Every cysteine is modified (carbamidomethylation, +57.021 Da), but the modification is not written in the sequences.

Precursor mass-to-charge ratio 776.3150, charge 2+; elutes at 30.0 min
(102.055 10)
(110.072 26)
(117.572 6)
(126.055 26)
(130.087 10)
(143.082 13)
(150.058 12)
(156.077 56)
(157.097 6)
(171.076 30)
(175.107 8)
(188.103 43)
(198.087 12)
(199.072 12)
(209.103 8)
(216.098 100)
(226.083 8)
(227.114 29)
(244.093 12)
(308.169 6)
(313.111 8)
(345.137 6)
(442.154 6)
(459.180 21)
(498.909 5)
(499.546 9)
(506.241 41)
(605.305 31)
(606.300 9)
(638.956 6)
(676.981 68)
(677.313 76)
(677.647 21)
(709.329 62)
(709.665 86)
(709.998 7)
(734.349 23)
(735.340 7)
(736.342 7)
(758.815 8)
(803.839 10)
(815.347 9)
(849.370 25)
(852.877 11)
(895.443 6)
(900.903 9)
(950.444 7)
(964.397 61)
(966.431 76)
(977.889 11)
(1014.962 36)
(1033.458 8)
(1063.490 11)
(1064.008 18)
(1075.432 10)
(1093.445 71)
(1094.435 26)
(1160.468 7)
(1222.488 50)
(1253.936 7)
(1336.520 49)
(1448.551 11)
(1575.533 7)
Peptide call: NTNEEDDEVREAM
Posterior probability: 0.99
Next best: nothing close
Calculated mass: 1550.6155 Da; Protein match: Double-strand break repair protein MRE11 (MRE11, P49959); Protein positions: 511-523; Neutral mass: 1550.615 Da; Residues the ladder does not order: N1-T2, R10-A12
Fragment annotation: 102.055 immonium E, 150.058 y1, 188.103 a2, 198.087 b2-H2O, 199.072 b2-NH3, 216.098 b2, 313.111 b3-NH3, 345.137 int TNE, 442.154 b4-NH3, 459.180 b4, 506.241 y4, 605.305 y5, 734.349 y6, 849.370 y7, 964.397 y8, 1075.432 y9-H2O, 1093.445 y9, 1222.488 y10, 1336.520 y11

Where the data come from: This sample is of Homo sapiens origin. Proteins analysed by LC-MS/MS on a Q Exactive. The sample: method: Q Exactive, LC-MS/MS. Spectra were acquired by HCD fragmentation.